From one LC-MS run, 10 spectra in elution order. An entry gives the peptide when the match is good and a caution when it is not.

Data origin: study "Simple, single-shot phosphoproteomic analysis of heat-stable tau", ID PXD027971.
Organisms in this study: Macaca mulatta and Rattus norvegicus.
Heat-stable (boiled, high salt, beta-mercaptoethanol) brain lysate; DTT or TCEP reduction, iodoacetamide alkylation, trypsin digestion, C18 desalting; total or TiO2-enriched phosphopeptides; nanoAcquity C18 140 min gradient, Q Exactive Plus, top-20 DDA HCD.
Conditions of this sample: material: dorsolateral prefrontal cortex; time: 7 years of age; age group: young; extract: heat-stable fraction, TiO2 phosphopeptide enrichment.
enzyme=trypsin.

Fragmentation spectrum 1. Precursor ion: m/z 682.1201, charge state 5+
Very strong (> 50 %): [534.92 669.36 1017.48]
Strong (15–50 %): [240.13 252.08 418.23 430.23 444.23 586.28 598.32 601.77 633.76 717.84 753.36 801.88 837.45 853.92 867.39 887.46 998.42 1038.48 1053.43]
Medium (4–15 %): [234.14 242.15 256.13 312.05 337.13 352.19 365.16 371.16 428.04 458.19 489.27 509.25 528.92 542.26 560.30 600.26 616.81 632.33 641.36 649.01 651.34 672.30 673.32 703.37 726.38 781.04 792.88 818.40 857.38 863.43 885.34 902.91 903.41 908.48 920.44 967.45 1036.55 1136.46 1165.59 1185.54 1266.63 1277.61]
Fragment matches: 234.14: y2, 418.23: y4, 489.27: y5, 560.30: y6, 920.44: y10, 1017.48: y11, 509.25: y11++, 616.81: y13++, 717.84: y15++, 753.36: y16++, 801.88: y17++, 534.92: y17+++, 857.38: y26+++, 430.23: b4, 598.32: b6, 669.36: b7, 837.45: b9, 908.48: b10, 1036.55: b11, 1165.59: b12, 1266.63: b13, 867.39: b17++, 902.91: b18++, 903.41: y10-NH3, 792.88: y17-H2O++, 998.42: y21-NH3++, 651.34: b7-H2O, 818.40: b17-H3PO4++, 853.92: b18-H3PO4++, 641.36: a7, 240.13: internal APA, 256.13: internal PAS, 371.16: internal PASD, 458.19: internal PASDS, 586.28: internal PASDSK
Peptide call: KTEAPAAPAAQETKS(+79.97)DGAPASDSKPGSSEAAPSSK [probable]; else KTEAPAAPAAQET(+79.97)KSDGAPASDSKPGSSEAAPSSK [unlikely]
Same sequence; the site is what is uncertain.
Elemental formula: C137H225N40O59P; Precursor mass error: +2.0 ppm

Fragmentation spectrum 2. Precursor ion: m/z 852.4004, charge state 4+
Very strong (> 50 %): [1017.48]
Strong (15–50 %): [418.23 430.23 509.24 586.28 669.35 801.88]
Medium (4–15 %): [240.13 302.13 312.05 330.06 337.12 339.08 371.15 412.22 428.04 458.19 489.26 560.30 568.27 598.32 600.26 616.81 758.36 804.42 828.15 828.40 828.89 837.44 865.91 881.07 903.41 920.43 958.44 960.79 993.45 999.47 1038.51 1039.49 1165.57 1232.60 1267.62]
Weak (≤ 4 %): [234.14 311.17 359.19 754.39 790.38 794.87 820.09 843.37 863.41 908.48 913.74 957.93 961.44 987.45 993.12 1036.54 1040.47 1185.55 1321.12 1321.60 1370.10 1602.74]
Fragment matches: 234.14: y2, 418.23: y4, 489.26: y5, 560.30: y6, 863.41: y9, 920.43: y10, 1017.48: y11, 509.24: y11++, 1232.60: y13, 616.81: y13++, 1602.74: y17, 801.88: y17++, 865.91: y19++, 993.12: y31+++, 359.19: b3, 430.23: b4, 598.32: b6, 669.35: b7, 837.44: b9, 908.48: b10, 1036.54: b11, 1165.57: b12, 758.36: y8-H2O, 903.41: y10-NH3, 999.47: y11-H2O, 828.40: y18-H2O++, 828.89: y18-NH3++, 957.93: y21-H3PO4++, 412.22: b4-H2O, 240.13: internal APA, 302.13: internal TEA, 311.17: internal APAA, 371.15: internal PASD, 458.19: internal PASDS, 586.28: internal PASDSK, 993.45: y31+++ iso1
Peptide call: KTEAPAAPAAQETKS(+79.97)DGAPASDSKPGSSEAAPSSK [probable]; else KTEAPAAPAAQET(+79.97)KSDGAPASDSKPGSSEAAPSSK [unlikely]
Same sequence; the site is what is uncertain.
Elemental formula: C137H225N40O59P; Precursor mass error: +4.5 ppm

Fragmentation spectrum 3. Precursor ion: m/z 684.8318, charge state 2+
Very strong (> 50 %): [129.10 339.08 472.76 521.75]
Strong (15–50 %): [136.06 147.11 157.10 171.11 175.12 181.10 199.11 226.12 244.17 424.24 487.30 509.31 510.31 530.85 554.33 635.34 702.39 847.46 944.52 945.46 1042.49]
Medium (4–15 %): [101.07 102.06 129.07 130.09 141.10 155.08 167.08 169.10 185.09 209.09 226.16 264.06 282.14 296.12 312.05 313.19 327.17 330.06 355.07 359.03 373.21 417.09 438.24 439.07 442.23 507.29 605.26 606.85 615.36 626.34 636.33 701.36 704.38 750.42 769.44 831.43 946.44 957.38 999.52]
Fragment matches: 147.11: y1, 244.17: y2, 605.26: y5, 945.46: y9, 1042.49: y10, 521.75: y10++, 129.07: b2, 226.12: b3, 327.17: b4, 129.10: y1-H2O, 130.09: y1-NH3, 226.16: y2-H2O, 313.19: y3-H3PO4, 507.29: y5-H3PO4, 750.42: y8-H3PO4, 847.46: y9-H3PO4, 424.24: y9-H3PO4++, 944.52: y10-H3PO4, 472.76: y10-H3PO4++, 101.07: a2, 438.24: internal PPAAT
Peptide call: GAPTPPAATPPS(+79.97)PK [confident]
Elemental formula: C58H94N15O21P; Precursor mass error: +0.3 ppm

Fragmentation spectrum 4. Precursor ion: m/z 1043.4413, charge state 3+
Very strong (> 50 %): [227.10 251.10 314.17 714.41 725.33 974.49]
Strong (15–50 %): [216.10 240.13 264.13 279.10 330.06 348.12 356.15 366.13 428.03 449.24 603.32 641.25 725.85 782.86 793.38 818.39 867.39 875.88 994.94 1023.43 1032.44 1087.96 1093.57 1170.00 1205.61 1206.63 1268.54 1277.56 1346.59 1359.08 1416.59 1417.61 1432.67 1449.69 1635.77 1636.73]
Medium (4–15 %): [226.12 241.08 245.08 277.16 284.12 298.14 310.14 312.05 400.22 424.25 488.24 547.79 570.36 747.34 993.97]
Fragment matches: 570.36: y5, 714.41: y7, 1205.61: y11, 603.32: y11++, 1449.69: y13, 782.86: y14++, 1635.77: y15, 818.39: y15++, 875.88: y16++, 314.17: b3, 1432.67: y13-NH3, 867.39: y16-NH3++, 1032.44: y19-H3PO4++, 1170.00: y21-H3PO4++, 1277.56: y23-H3PO4++, 1359.08: y24-H3PO4++, 1416.59: y25-H3PO4++, 424.25: internal PPTK
Peptide call: VVDYSQFQES(+79.97)DDADEDYGRDSGPPTKK [probable]
Elemental formula: C129H191N34O55P; Precursor mass error: +2.8 ppm

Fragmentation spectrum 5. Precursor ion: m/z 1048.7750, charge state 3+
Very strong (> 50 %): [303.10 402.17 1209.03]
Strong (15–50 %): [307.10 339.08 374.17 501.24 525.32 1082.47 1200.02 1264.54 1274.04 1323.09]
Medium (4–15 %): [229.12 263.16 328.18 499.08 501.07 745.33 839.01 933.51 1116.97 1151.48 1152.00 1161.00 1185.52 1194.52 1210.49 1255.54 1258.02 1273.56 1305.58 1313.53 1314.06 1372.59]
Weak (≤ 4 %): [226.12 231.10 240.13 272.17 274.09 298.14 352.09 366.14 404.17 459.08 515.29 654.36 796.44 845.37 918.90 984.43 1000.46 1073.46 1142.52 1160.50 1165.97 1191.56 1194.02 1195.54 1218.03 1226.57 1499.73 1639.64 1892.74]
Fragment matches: 272.17: y2, 525.32: y4, 263.16: y4++, 654.36: y5, 796.44: y7, 918.90: y15++, 1082.47: y18++, 1165.97: y19++, 1258.02: y21++, 303.10: b2, 402.17: b3, 501.24: b4, 845.37: y14-H2O++, 1073.46: y18-H2O++, 1116.97: y19-H3PO4++, 1160.50: y20-H3PO4++, 1209.03: y21-H3PO4++, 1313.53: y22-H2O++, 1323.09: y23-H3PO4++, 374.17: a3, 229.12: internal EV, 231.10: internal TE, 298.14: internal AEP, 328.18: internal EVV, 352.09: internal PSS(+79.97)
Peptide call: (+42.01)-MEVVEPSS(+79.97)PTEEEEEEEEHAAEPRPR [confident]
Elemental formula: C126H195N34O56PS; Precursor mass error: +3.7 ppm

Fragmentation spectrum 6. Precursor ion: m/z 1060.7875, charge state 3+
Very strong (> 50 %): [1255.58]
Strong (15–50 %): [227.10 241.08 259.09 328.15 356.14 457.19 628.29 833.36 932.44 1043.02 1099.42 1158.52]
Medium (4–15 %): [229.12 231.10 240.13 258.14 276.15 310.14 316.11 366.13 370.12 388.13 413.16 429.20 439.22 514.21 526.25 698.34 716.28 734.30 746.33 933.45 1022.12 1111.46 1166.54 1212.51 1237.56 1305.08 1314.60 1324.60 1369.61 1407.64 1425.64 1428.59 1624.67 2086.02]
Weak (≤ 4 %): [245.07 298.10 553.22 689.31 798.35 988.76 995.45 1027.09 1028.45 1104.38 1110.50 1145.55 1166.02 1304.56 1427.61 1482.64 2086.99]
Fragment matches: 276.15: y2, 439.22: y3, 526.25: y4, 689.31: y5, 746.33: y6, 833.36: y7, 932.44: y8, 1158.52: y10, 1255.58: y11, 628.29: y11++, 1624.67: y14, 1027.09: y27+++, 328.15: b3, 457.19: b4, 514.21: b5, 734.30: b7, 1099.42: b10, 1212.51: b11, 258.14: y2-H2O, 1237.56: y11-H2O, 1324.60: y12-H3PO4, 1425.64: y13-H3PO4, 310.14: b3-H2O, 553.22: b6-H2O, 716.28: b7-H2O, 429.20: a4, 227.10: internal PE, 229.12: internal DI, 231.10: internal EE-CO, 241.08: internal EE-H2O, 259.09: internal EE, 298.10: internal EEG-H2O, 316.11: internal EEG, 356.14: internal PEE, 413.16: internal PEEG
Peptide call: TPEEGGYSYDISEKTTS(+79.97)PPEVSGYSYEK [probable]
Elemental formula: C136H199N30O56P; Precursor mass error: +0.7 ppm

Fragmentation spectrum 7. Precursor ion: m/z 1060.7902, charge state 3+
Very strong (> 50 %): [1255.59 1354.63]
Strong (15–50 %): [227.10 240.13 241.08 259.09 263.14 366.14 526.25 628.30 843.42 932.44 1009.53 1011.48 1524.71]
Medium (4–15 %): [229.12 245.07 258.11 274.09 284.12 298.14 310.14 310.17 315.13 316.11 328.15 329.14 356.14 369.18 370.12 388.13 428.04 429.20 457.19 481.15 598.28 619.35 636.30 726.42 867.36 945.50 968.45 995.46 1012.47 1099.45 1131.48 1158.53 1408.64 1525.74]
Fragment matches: 526.25: y4, 932.44: y8, 1158.53: y10, 1255.59: y11, 628.30: y11++, 328.15: b3, 457.19: b4, 310.14: b3-H2O, 429.20: a4, 316.11: internal EEG, 356.14: internal PEE
Peptide call: TPEEGGYSYDISEKTTS(+79.97)PPEVSGYSYEK [unlikely]; else TPEEGGYSYDISEKT(+79.97)TSPPEVSGYSYEK [unlikely]; else TPEEGGYS(+79.97)YDISEKTTSPPEVSGYSYEK [unlikely]; else TPEEGGY(+79.97)SYDISEKTTSPPEVSGYSYEK [unlikely]
Same sequence; the site is what is uncertain.

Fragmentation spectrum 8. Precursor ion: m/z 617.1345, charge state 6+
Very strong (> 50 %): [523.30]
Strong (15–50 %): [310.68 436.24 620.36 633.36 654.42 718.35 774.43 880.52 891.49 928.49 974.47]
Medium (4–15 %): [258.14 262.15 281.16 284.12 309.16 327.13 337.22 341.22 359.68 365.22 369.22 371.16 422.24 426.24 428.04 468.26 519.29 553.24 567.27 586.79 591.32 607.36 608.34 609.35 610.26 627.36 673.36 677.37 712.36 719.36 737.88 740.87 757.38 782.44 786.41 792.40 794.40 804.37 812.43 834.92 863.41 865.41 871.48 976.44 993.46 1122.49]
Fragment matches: 369.22: y3, 426.24: y4, 523.30: y5, 262.15: y5++, 620.36: y6, 310.68: y6++, 677.37: y7, 774.43: y8, 871.48: y9, 436.24: y9++, 928.49: y10, 586.79: y12++, 712.36: y15++, 740.87: y16++, 258.14: b2, 891.49: b9-H3PO4, 794.40: b16-H3PO4++, 284.12: internal PAD, 309.16: internal GPPG, 327.13: internal PDN, 365.22: internal PGPL, 371.16: internal PADS, 422.24: internal PGPLG, 519.29: internal PGPLGP, 553.24: internal PPGPM(+15.99)G
Peptide call: EKVVS(+79.97)PPATPDNPADSPAPGPLGPPGPM(+15.99)GPPGPPGPPR [likely]; else EKVVSPPAT(+79.97)PDNPADSPAPGPLGPPGPM(+15.99)GPPGPPGPPR [unlikely]; else EKVVSPPATPDNPADS(+79.97)PAPGPLGPPGPM(+15.99)GPPGPPGPPR [unlikely]
Same sequence; the site is what is uncertain.

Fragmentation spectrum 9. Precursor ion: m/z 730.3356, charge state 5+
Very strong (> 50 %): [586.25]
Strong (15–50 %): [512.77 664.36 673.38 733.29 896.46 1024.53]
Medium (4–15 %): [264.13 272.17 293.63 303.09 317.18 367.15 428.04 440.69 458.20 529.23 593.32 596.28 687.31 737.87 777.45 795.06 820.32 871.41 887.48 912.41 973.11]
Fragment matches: 673.38: y7, 887.48: y9, 1024.53: y10, 512.77: y10++, 896.46: y17++, 871.41: y24+++, 458.20: b4, 529.23: b5, 586.25: b6, 293.63: b6++, 733.29: b7, 367.15: b7++, 820.32: b8
Peptide call: RGEDAGM(+15.99)SSEDDGLPRS(+79.97)PPEMSLLHDVGPGTTIK [likely]; else RGEDAGM(+15.99)SS(+79.97)EDDGLPRSPPEMSLLHDVGPGTTIK [unlikely]
Same sequence; the site is what is uncertain.

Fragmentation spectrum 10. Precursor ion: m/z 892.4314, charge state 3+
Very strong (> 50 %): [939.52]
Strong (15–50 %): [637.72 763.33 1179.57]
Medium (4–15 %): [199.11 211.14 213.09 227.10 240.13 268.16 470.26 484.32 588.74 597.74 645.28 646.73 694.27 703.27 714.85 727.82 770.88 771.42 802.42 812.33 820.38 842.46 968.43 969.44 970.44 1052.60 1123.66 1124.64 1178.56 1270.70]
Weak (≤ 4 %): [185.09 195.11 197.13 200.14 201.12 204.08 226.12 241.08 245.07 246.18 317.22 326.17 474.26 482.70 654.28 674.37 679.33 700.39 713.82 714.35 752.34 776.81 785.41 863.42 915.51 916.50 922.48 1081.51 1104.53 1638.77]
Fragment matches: 484.32: y4, 700.39: y6, 771.42: y7, 842.46: y8, 939.52: y9, 470.26: y9++, 1052.60: y10, 1270.70: y12, 646.73: b11++, 703.27: b12++, 776.81: b13++, 812.33: b14++, 922.48: y9-NH3, 482.70: b9-H3PO4++, 597.74: b11-H3PO4++, 637.72: b11-H2O++, 654.28: b12-H3PO4++, 694.27: b12-H2O++, 727.82: b13-H3PO4++, 763.33: b14-H3PO4++, 197.13: internal PV, 199.11: internal EP-CO, 211.14: internal LP, 227.10: internal EP, 240.13: internal PAA, 245.07: internal DE, 326.17: internal EPV
Peptide call: RRGS(+79.97)S(+79.97)GSVDETLFALPAASEPVIR [unlikely]; else RRGS(+79.97)SGS(+79.97)VDETLFALPAASEPVIR [unlikely]; else RRGSS(+79.97)GS(+79.97)VDETLFALPAASEPVIR [unlikely]
Same sequence; the site is what is uncertain.